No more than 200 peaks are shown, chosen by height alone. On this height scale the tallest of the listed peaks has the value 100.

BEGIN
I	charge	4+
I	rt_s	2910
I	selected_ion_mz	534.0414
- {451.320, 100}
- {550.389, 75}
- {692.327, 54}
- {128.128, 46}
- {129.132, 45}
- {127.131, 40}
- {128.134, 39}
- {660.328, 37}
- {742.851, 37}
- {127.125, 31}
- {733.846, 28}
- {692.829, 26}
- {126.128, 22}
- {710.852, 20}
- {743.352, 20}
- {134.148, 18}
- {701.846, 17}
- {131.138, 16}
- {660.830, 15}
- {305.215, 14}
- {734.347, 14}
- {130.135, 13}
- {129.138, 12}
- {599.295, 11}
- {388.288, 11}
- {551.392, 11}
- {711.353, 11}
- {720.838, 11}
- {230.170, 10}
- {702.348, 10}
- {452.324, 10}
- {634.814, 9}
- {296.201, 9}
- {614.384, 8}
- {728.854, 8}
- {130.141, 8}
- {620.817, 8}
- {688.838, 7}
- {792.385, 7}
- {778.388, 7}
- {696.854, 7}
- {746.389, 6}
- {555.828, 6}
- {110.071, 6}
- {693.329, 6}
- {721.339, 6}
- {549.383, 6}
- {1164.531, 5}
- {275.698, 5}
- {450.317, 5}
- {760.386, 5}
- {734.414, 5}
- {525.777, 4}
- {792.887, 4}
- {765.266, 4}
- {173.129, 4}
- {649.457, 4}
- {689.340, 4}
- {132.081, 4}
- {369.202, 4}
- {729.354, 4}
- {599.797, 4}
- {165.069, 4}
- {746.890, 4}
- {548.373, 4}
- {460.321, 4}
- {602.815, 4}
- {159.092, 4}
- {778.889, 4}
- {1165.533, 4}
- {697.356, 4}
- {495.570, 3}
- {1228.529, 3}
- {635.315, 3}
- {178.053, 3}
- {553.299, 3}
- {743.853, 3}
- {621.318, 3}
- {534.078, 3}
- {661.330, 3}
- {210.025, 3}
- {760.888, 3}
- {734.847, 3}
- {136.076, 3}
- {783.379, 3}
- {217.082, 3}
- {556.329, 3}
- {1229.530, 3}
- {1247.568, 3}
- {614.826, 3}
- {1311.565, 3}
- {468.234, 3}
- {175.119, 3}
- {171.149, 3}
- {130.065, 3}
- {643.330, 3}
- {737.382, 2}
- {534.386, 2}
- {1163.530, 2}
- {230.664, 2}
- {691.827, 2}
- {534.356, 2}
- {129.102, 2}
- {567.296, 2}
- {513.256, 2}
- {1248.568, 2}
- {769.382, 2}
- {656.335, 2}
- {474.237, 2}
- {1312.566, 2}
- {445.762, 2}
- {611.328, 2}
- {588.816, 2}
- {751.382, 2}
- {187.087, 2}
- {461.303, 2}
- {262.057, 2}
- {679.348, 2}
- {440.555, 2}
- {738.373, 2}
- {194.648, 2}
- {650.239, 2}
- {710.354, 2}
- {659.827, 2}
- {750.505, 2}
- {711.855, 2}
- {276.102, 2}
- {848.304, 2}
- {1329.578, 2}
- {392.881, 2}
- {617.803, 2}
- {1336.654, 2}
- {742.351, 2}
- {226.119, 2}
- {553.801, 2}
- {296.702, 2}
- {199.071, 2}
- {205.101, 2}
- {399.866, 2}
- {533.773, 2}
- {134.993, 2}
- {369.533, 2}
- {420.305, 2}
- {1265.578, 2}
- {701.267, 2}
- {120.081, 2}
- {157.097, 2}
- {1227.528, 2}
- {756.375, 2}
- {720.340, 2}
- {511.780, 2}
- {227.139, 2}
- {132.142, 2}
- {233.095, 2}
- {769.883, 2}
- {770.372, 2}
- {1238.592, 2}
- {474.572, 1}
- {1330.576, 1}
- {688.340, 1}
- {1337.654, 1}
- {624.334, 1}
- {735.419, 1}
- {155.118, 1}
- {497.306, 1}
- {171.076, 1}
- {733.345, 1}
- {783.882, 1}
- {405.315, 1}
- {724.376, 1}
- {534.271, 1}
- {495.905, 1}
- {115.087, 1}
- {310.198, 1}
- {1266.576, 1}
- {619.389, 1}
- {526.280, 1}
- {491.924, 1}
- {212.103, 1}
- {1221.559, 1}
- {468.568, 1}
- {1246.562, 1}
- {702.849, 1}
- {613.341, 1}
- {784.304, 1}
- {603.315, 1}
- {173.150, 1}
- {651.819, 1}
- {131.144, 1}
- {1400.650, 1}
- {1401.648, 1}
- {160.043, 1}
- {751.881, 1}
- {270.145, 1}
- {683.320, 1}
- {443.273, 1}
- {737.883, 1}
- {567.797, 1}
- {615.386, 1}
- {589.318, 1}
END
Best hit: K(+304.21)WDRC(+57.02)M(+15.99)ADTVVK(+304.21)
ID confidence: likely, 70%
Other contenders: (+304.21)-KWDRC(+57.02)M(+15.99)ADTVVK(+304.21) - long shot, 20%
These differ only in where the modification sits.
Protein: MICOS complex subunit Mic10 (Micos10, Q7TNS2); Location: 9-20; Organism: Mus musculus; Neutral mass: 2132.136 Da
Fragment ions, taking the likeliest candidate:
126.128 reporter
127.125 reporter
127.131 reporter
128.128 reporter
128.134 reporter
129.132 reporter
129.138 reporter
130.135 reporter
130.141 reporter
131.138 reporter
131.144 reporter
132.142 reporter
134.148 reporter
159.092 imm W
199.071 internal-DT-H2O
217.082 internal-DT
275.698 y2^2
305.215 intact tag
310.198 b2^2
399.866 b6^3
405.315 a1
445.762 b4^2
451.320 y1
452.324 y1+i
495.570 b9^3
495.905 b9^3+i
525.777 b5^2
526.280 b5^2+i
550.389 y2
551.392 y2+i
599.295 b6^2
599.797 b6^2+i
619.389 b2
634.814 b7^2
635.315 b7^2+i
649.457 y3
683.320 b8-H2O^2
692.327 b8^2
692.829 b8^2+i
693.329 b8^2+2i
733.846 b9-H2O^2
734.347 b9-H2O^2+i
734.414 b3
734.847 b9-H2O^2+2i
735.419 b3+i
742.851 b9^2
743.352 b9^2+i
743.853 b9^2+2i
750.505 y4
783.379 b10-H2O^2
783.882 b10-H2O^2+i
792.385 b10^2
792.887 b10^2+i

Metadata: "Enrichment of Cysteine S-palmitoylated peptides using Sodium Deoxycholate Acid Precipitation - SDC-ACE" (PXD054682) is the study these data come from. Organisms in this study: Acyrthosiphon pisum and Mus musculus. Carbonate membrane enrichment, NEM blocking of free cysteines, Lys-C/trypsin digestion, TMTpro labelling, SDC acid precipitation, DTT de-palmitoylation and iodoacetamide alkylation, high-pH RP fractionation into 20 fractions; nanoLC C18, Orbitrap Exploris 480, HCD. Sample conditions: material: tissue membrane protein fraction (pooled TMT mix of six tissues); tmt channels: kidney, heart, brain, liver, brown adipose tissue, white adipose tissue (2 replicates each), tissue mixture; extract: SDC-ACE enriched de-palmitoylated peptides; method: TMTpro labelling, high pH RP fractionation, Orbitrap Exploris 480, HCD; fraction: high pH fraction 05. Proteolytic enzyme: trypsin. Fragmentation used: HCD.